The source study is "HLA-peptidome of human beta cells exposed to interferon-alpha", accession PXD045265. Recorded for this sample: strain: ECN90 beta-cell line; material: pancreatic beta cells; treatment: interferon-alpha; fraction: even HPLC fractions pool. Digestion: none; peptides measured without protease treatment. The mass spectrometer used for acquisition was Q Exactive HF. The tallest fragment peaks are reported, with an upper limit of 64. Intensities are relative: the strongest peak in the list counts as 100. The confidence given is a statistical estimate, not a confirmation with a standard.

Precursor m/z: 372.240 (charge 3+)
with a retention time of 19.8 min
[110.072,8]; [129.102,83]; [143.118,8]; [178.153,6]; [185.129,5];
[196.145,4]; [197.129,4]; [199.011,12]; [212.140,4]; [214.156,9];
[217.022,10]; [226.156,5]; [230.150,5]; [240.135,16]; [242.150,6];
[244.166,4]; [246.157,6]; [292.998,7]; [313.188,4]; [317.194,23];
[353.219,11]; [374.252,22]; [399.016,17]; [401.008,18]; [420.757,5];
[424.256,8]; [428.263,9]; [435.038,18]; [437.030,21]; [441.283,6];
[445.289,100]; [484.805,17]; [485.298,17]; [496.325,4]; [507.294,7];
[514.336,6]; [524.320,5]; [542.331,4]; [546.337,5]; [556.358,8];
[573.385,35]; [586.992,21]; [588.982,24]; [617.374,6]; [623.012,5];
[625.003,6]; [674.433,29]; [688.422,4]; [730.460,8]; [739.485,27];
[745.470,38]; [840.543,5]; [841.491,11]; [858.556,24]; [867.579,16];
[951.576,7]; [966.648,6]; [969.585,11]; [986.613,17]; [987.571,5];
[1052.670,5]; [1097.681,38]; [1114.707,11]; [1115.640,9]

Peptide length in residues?
Number of residues: 10.

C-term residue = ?
That is lysine (K).

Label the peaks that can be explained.
445.289: y(4)
129.102: y(1)-H2O
745.470: y(7)
573.385: y(5)
674.433: y(6)
858.556: y(8)
374.252: y(3)
485.298: y(9)-NH3++
484.805: b(9)++
986.613: y(9)
240.135: b(2)-NH3
969.585: y(9)-NH3
353.219: b(3)-NH3
1114.707: prec
214.156: int(QL-CO)
428.263: y(4)-NH3
556.358: y(5)-NH3
424.256: b(4)-NH3
951.576: b(9)-NH3
514.336: a(5)
441.283: b(4)
242.150: int(QL)
230.150: int(TK)
185.129: int(LA)
840.543: y(8)-H2O
524.320: b(5)-H2O
313.188: int(QLA)
212.140: b(4)-H2O++
542.331: b(5)

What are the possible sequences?
KQLATKAARK (very strong)

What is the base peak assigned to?
Ion y(4) is the peak at m/z 445.289: the last 4 residues (AARK), charge 1+.

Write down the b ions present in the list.
b4, b5 and b9.

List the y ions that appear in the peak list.
y3, y4, y5, y6, y7, y8 and y9.

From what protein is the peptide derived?
Histone H3.3 (H3-3A, P84243), residues 19 to 28 (not unique: other genes encoding it, 4).